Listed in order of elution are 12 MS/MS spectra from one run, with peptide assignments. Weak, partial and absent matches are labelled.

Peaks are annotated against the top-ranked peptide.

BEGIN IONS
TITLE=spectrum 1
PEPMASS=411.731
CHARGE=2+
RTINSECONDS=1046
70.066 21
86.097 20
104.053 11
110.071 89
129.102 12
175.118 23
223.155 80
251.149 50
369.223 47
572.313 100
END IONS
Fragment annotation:
ion	m/z
immonium P	70.066
immonium L/I	86.097
immonium H	110.071
y1	175.118
a2	223.155
b2	251.149
y5	572.313
Best hit: HLTAPQR [moderate]
Precursor neutral mass: 821.447 Da

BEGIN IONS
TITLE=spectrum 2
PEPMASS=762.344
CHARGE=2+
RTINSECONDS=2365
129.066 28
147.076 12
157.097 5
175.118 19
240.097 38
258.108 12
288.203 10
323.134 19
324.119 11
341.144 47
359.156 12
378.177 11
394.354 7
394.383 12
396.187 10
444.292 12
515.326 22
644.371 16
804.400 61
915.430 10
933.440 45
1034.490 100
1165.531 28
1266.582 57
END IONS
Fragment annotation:
ion	m/z
internal AG	129.066
internal GV	157.097
y1	175.118
b2-18	240.097
b2	258.108
y2	288.203
b3-18	341.144
b3	359.156
y4	444.292
y5	515.326
y6	644.371
y7	804.400
y8-18	915.430
y8	933.440
y9	1034.490
y10	1165.531
y11	1266.582
Best hit: EQTMTEC[Carbamidomethyl]EAGVLR [very high]
Cleavages seen: 10 of 12
Precursor neutral mass: 1522.673 Da

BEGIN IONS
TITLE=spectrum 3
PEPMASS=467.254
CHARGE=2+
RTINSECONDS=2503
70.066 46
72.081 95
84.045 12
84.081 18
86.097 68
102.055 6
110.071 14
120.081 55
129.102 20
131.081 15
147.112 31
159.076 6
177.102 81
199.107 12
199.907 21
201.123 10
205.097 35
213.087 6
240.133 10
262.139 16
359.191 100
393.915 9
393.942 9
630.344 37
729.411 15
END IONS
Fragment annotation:
ion	m/z
immonium P	70.066
immonium V	72.081
immonium K-17	84.081
immonium L/I	86.097
immonium F	120.081
y1-18	129.102
internal SA-28	131.081
y1	147.112
internal SA	159.076
a2	177.102
b2	205.097
internal PD	213.087
y2	262.139
y3	359.191
y6	630.344
y7	729.411
Best hit: GFVSALPDK [very high]
Cleavages seen: 5 of 8
Precursor neutral mass: 932.493 Da

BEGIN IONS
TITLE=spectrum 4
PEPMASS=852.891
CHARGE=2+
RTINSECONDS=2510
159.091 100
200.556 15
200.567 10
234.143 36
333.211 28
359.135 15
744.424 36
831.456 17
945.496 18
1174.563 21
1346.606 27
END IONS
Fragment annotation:
ion	m/z
immonium W	159.091
y2	234.143
y3	333.211
internal WGD	359.135
y7	744.424
y8	831.456
y9	945.496
y12	1174.563
y14	1346.606
Best hit: ATWGDGGDNSPSNIVSK [high]
Cleavages seen: 7 of 16
Precursor neutral mass: 1703.767 Da

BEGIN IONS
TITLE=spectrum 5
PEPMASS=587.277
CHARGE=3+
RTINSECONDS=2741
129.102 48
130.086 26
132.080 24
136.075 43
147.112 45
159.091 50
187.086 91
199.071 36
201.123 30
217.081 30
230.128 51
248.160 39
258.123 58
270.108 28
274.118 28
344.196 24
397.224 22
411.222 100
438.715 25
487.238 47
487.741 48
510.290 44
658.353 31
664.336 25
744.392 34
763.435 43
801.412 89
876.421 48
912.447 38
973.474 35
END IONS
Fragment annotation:
ion	m/z
y1-18	129.102
y1-17	130.086
immonium Y	136.075
y1	147.112
immonium W	159.091
internal SE-18	199.071
internal SE	217.081
a2	230.128
y2	248.160
b2	258.123
y3	411.222
y4	510.290
y6	744.392
y7	801.412
y8-17	912.447
Best hit: AWQSASEAQGSFVYTK [high]
Cleavages seen: 7 of 15
Precursor neutral mass: 1758.809 Da

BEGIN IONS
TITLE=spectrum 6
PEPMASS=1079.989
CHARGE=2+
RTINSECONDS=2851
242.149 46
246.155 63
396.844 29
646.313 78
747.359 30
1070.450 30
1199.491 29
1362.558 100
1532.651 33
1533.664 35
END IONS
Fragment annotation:
ion	m/z
b2	242.149
y2	246.155
y6	646.313
y7	747.359
y9	1070.450
y10	1199.491
y11	1362.558
y13	1532.651
y13 13C	1533.664
Best hit: LQAQDAGIYEC[Carbamidomethyl]YTPSTDAR [high]
Cleavages seen: 8 of 18
Precursor neutral mass: 2157.963 Da

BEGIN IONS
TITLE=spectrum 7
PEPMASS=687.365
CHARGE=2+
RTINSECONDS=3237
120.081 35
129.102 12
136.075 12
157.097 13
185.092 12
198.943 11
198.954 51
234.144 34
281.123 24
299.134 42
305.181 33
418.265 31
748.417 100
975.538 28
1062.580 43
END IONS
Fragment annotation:
ion	m/z
y1-18	129.102
internal PS-28	157.097
internal PS	185.092
y2	234.144
internal PSN-18	281.123
internal PSN	299.134
y3	305.181
y4	418.265
y8	748.417
y10	975.538
y11	1062.580
Best hit: [Acetyl]-ATPSNLGSSVLASK [high]
Cleavages seen: 6 of 13
Precursor neutral mass: 1372.715 Da

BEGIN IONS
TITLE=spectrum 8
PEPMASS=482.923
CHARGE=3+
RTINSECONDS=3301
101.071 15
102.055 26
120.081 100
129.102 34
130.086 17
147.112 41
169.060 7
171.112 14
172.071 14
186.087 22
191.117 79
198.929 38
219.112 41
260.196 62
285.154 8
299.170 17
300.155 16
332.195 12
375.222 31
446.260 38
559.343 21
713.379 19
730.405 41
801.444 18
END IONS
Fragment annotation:
ion	m/z
immonium Q	101.071
immonium E	102.055
immonium F	120.081
y1-18	129.102
y1-17	130.086
y1	147.112
internal LG	171.112
internal GN	172.071
internal GQ	186.087
a2	191.117
b2	219.112
y2	260.196
internal GNL	285.154
internal LGQ	299.170
internal LAD	300.155
b3	332.195
y3	375.222
y4	446.260
y5	559.343
y7-17	713.379
y7	730.405
y8	801.444
Best hit: AFLGQEAGNLADLK [very high]
Cleavages seen: 9 of 13
Precursor neutral mass: 1445.747 Da

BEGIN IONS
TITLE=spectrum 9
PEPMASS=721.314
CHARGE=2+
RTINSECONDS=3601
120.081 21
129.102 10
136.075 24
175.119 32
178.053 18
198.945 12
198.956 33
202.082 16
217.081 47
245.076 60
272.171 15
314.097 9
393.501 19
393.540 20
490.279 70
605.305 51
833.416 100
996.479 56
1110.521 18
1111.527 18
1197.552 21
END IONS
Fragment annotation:
ion	m/z
immonium Y	136.075
y1	175.119
internal SN	202.082
a2	217.081
b2	245.076
b3-18	314.097
y4	490.279
y5	605.305
y7	833.416
y8	996.479
y9	1110.521
y9 13C	1111.527
y10	1197.552
Best hit: DESNYLDDALMR [very high]
Cleavages seen: 7 of 11
Precursor neutral mass: 1440.613 Da

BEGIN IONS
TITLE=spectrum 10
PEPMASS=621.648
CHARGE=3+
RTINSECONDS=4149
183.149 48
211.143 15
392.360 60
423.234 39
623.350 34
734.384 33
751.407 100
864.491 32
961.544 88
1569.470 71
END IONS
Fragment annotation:
ion	m/z
internal PI-28	183.149
internal PI	211.143
y3	423.234
y5	623.350
y6-17	734.384
y6	751.407
y7	864.491
y8	961.544
Best hit: MENAELDVPIQSIFTR [high]
Cleavages seen: 5 of 15
Precursor neutral mass: 1861.922 Da

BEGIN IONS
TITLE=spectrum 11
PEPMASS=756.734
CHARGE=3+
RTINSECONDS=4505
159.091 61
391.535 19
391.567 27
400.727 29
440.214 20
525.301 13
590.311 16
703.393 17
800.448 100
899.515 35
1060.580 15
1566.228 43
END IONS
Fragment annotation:
ion	m/z
immonium W	159.091
y7^2	400.727
internal PLDN	440.214
y5	590.311
y6	703.393
y7	800.448
y8	899.515
Best hit: VANLNGELGDSWIVPLDNLTK [low]
Precursor neutral mass: 2267.180 Da

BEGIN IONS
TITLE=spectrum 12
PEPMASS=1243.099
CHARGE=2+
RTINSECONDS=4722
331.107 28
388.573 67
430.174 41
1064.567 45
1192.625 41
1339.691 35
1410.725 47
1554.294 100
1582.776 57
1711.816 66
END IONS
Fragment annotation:
ion	m/z
b3-18	331.107
b4-18	430.174
y9	1064.567
y11	1192.625
y12	1339.691
y13	1410.725
y15	1582.776
y16	1711.816
Best hit: SC[Carbamidomethyl]TVLNVEGDAFGAGLLQSYLDR [high]
Cleavages seen: 6 of 22
Precursor neutral mass: 2484.183 Da

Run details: The sample material stems from Bos taurus. Experimental condition: strain: TBL20 (BL20 infected with Theileria annulata Hissar); material: extracellular vesicles from culture supernatant; treatment: Theileria annulata infection; time: 12 hours conditioning; medium: RPMI with 20% EV-depleted fetal calf serum; extract: ultracentrifugation EV pellet, tryptic digest. The digesting enzyme was trypsin. The mass spectrometer used for acquisition was Q Exactive.